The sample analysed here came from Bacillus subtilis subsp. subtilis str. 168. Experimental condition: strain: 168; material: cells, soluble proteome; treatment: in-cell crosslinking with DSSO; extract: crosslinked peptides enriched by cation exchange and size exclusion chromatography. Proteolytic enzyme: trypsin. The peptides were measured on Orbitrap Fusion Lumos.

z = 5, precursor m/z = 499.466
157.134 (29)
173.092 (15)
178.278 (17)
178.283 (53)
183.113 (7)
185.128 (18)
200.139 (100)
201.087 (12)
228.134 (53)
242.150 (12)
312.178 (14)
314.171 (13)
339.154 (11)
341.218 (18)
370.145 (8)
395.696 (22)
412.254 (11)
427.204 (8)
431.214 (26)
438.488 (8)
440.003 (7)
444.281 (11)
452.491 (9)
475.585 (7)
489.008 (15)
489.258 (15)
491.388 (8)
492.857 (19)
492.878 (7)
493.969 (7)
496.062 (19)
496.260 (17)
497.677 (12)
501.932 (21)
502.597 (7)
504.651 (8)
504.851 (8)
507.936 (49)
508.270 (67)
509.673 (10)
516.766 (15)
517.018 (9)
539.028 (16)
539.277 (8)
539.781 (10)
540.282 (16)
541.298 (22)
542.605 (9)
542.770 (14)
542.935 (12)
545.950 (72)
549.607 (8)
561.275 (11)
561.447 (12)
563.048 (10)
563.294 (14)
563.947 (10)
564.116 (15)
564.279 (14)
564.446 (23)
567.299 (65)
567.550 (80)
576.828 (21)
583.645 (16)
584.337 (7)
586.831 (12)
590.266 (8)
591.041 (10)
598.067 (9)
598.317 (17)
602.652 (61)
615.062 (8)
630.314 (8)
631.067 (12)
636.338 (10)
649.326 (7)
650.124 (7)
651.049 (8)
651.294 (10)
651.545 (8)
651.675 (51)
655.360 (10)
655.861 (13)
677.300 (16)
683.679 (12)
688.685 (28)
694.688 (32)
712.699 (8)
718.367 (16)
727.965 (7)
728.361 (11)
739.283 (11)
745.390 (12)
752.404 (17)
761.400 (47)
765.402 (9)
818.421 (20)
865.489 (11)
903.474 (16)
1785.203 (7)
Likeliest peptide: NILAEFGLNPDHGHIINGHTPVK
Match probability: 0.99
Modified residues: none | Explained intensity: 44% | Protein: Fructose-1,6-bisphosphatase class 3 (fbp, Q45597) | Position in protein: 513-535 | Neutral mass: 2492.294 Da | Stretches of unproven order: N1-I2, G13-I15, N17-H19, T20-K23
Peak labels: a2 at 200.139, b2 at 228.134, int(LAE) at 314.171, b3 at 341.218, b4 at 412.254, y4 at 444.281, y13(3+) at 475.585, parent-NH3(5+) at 496.062, parent-NH3(5+) isotope at 496.260, y14(3+) at 507.936, y14(3+) isotope at 508.270, b5 at 541.298, y15(3+) at 545.950, y16(3+) at 583.645, y11(2+) at 586.831, y17(3+) at 602.652, y18(3+) at 651.675, y12(2+) at 655.360, y12(2+) isotope at 655.861, y19(3+) at 694.688, y20(3+) at 718.367, b7-NH3 at 728.361, b7 at 745.390, y7 at 752.404, y14(2+) at 761.400, y15(2+) at 818.421, y8 at 865.489, y17(2+) at 903.474